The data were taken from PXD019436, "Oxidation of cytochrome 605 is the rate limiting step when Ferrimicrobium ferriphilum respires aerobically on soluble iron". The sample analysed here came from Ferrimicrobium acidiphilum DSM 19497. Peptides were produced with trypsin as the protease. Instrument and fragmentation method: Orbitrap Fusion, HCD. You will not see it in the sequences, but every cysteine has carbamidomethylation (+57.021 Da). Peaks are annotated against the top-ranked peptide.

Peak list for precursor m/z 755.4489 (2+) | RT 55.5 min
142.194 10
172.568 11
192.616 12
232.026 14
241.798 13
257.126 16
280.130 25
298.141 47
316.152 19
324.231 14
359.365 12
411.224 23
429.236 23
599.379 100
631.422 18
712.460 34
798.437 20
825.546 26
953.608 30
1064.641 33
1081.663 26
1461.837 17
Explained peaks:
  599.379 y5
  712.460 y6
  825.546 y7
  953.608 y8
  1081.663 y9
  316.152 b3
  429.236 b4
  798.437 b7
  1064.641 y9-NH3
  298.141 b3-H2O
  411.224 b4-H2O
  257.126 internal-QQ
  324.231 internal-LLP
Rank 1: (+27.99)-ISSIQQLLPLLEK (highly likely)
Mods: formylation on the N-terminus | Matched intensity: 76% | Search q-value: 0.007 | From protein: Chaperonin GroEL (groEL2, A0A0D8FX83)